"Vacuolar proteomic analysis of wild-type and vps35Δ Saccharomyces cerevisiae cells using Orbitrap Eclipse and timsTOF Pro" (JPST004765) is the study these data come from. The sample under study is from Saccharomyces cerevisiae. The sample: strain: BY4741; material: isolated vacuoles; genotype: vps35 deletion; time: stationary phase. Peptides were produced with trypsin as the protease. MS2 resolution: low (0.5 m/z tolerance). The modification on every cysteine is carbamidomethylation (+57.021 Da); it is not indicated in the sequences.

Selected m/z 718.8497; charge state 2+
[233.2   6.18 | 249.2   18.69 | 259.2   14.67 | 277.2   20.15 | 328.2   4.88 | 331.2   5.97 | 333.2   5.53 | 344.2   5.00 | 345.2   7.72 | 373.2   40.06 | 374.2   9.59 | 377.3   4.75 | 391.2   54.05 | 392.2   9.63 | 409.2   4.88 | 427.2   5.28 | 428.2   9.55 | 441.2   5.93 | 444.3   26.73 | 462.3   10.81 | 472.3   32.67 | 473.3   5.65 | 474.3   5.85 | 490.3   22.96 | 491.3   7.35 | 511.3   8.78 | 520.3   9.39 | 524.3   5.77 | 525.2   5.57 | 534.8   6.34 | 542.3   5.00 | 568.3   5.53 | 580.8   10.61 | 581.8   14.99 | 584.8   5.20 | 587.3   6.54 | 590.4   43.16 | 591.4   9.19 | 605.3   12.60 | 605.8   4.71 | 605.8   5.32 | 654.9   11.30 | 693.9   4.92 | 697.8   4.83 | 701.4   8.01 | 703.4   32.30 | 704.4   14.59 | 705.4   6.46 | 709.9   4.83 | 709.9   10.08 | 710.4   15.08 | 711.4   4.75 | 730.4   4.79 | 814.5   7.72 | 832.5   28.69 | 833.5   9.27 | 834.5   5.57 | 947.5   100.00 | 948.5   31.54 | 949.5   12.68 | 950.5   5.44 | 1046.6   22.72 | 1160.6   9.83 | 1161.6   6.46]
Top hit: EFNVDELSNELK
Reliability: almost certain
Other possibilities: none close
Chemical formula: C62H97N15O24 | Precursor mass error: +1.2 ppm | Species: Saccharomyces cerevisiae | Measured neutral mass: 1435.685 Da | Cleavage: one end was not made by the enzyme | Residues the ladder does not order: E1-F2, S8-K12
Ion assignments: y8 (947.5) | b3 (391.2) | y5 (590.4) | b3-H2O (373.2) | b4-H2O (472.3) | y6 (703.4) | y8 13C (948.5) | y7 (832.5) | b4 (490.3) | y9 (1046.6) | b2 (277.2) | a2 (249.2) | b2-H2O (259.2) | y6 13C (704.4) | b5 (605.3) | a4 (462.3) | y10(2+) (580.8) | p-H2O(2+) (709.9) | y10 (1160.6) | b3 13C (392.2) | y7 13C (833.5) | y5 13C (591.4) | y7-H2O (814.5) | b4 13C (491.3) | b5-H2O (587.3) | y10 13C (1161.6) | y8(2+) (474.3)